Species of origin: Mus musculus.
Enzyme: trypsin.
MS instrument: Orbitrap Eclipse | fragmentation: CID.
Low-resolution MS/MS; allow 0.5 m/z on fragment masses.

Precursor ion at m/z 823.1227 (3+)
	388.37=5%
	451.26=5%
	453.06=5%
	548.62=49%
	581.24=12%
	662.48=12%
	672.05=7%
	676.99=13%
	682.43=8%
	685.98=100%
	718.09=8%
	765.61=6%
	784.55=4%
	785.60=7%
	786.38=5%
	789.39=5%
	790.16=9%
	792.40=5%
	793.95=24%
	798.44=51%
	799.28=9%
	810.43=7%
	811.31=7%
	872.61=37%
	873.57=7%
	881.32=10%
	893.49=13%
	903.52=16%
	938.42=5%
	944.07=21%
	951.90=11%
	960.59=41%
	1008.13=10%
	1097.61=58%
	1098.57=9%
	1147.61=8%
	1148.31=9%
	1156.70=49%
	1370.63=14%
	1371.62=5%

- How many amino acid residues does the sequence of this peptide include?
  The peptide is 17 residues long.

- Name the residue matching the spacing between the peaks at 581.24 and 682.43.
  That is a gap of 101.19, so it matches threonine (T) (residue mass 101.05).

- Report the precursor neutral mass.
  It comes to 2466.346 Da, via (m/z − 1.00728) × 3.

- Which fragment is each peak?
  388.37 = y4(2+), 451.26 = y1, 453.06 = b4, 548.62 = y2, 581.24 = b5, 662.48 = y3, 676.99 = b10-H2O(2+), 682.43 = b6, 685.98 = b10(2+), 718.09 = y14(3+), 765.61 = y8(2+), 789.39 = b12-H2O(2+), 792.40 = b7-H2O, 793.95 = y9(2+), 798.44 = b12(2+), 810.43 = b7, 872.61 = y5, 873.57 = y5+i, 881.32 = b8, 893.49 = y11(2+), 903.52 = b14(2+), 938.42 = b9, 944.07 = y12(2+), 951.90 = b15-H2O(2+) or b15-NH3(2+), 960.59 = b15(2+), 1008.13 = y13(2+), 1097.61 = y7, 1098.57 = y7+i, 1370.63 = b10, 1371.62 = b10+i

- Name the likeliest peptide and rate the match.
  (ac)-ASDHQTQAGK(tmtpro)PQPLNPK(tmtpro), firm, 99%

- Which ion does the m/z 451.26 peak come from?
  m/z 451.26 = y1; the last residue (K), charge 1+.

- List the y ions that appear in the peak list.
  y1, y2, y3, y4, y5, y7, y8, y9, y11, y12, y13 and y14.

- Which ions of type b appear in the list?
  b4, b5, b6, b7, b8, b9, b10, b12, b14 and b15.

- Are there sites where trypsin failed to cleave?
  Zero missed sites.